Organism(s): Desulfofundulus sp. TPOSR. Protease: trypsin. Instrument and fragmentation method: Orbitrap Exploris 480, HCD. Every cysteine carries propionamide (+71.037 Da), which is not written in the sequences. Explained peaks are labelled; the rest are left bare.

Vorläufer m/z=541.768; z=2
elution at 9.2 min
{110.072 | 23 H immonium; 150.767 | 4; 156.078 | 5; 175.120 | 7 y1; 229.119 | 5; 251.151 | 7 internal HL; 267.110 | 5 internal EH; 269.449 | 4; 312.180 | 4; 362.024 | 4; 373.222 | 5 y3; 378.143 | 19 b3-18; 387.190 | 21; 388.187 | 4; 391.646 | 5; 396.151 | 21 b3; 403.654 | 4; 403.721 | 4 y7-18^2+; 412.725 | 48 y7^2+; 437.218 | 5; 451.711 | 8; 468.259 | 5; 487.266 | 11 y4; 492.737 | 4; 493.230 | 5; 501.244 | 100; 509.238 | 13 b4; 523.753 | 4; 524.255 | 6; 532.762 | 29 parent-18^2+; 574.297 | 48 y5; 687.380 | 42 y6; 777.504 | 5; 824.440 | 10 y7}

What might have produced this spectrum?
EEHLSNTPR
Estimated probability: 99%